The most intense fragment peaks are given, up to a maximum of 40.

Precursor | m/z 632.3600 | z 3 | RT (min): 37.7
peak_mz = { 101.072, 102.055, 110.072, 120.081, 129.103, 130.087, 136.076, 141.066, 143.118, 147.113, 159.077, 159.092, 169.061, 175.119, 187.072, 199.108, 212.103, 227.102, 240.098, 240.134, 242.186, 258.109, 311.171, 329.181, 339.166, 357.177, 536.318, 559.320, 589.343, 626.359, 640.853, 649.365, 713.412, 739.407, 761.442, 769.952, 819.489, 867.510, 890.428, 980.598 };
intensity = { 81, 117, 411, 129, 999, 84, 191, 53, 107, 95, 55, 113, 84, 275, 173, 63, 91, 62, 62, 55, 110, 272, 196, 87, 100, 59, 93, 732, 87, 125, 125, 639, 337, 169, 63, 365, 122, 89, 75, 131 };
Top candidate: EGAVLKPELKRDPVSTR
Certainty: 0.99
Runners-up: none found
Molecular formula: C82H143N25O26; Precursor mass error: -2.9 ppm; Intensity explained: 59%; Cleavages seen: 8 of 16; Source protein: Proteasome adapter and scaffold protein ECM29 (ECPAS, Q5VYK3); Position in protein: 316-332; Stretches of unproven order: E1-G2, P7-E8, L9-D12, P13-T16
Interpreted peaks: {"102.06": "a1", "159.08": "a2", "169.06": "b2-H2O", "175.12": "y1", "187.07": "b2", "199.11": "PE-CO internal", "227.10": "PE internal", "240.10": "b3-H2O", "242.19": "LK internal", "258.11": "b3", "329.18": "a4", "339.17": "b4-H2O", "357.18": "b4", "536.32": "y9^2", "559.32": "y5", "626.36": "precursor-H2O^3", "640.85": "y11-NH3^2", "649.37": "y11^2", "713.41": "y12^2", "739.41": "PELKRD internal", "761.44": "y13-NH3^2", "769.95": "y13^2", "819.49": "y14^2"}

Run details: Species sampled: Homo sapiens. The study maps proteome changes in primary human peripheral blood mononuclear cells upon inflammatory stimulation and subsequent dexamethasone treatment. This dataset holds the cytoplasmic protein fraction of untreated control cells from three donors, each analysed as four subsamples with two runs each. Experimental condition: material: peripheral blood mononuclear cells; treatment: untreated control; extract: cytoplasmic proteins; method: LC-MS/MS, Q Exactive. Protein cleavage by trypsin. How were the ions fragmented? By HCD.